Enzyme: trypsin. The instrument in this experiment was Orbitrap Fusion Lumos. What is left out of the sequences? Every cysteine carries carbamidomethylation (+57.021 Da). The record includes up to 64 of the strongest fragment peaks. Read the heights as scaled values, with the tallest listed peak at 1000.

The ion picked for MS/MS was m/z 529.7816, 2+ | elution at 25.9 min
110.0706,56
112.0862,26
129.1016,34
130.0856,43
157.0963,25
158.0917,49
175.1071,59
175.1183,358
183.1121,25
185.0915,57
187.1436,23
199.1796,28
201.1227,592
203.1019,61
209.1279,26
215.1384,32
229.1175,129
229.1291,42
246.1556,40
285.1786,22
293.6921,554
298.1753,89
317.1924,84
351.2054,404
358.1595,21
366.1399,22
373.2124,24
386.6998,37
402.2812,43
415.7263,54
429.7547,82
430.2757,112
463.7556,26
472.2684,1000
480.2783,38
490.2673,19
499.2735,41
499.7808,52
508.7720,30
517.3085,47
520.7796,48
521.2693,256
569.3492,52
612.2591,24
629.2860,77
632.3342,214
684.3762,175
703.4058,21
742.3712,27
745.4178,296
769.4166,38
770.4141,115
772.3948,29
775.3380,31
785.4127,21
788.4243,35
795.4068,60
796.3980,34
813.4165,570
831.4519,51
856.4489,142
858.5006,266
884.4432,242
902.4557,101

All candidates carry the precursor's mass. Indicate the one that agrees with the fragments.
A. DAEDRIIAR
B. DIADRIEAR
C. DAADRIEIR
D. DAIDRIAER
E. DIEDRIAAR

Option E: DIEDRIAAR.

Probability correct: 99%
Fragment ions: 472.27 (y8++) | 201.12 (a2) | 293.69 (y5++) | 351.21 (y6++) | 175.12 (y1) | 521.27 (prec-NH3++) | 884.44 (b8) | 684.38 (y6-NH3) | 856.45 (a8) | 229.12 (b2) | 430.28 (y4) | 317.19 (y3) | 629.29 (b5) | 415.73 (y7++) | 569.35 (y5-NH3) | 158.09 (y1-NH3) | 520.78 (prec-H2O++) | 229.13 (y2-NH3) | 246.16 (y2) | 742.37 (b6) | 463.76 (y8-NH3++) | 112.09 (immonium R-NH3) | 612.26 (b5-NH3) | 285.18 (y5-NH3++) | 358.16 (b3)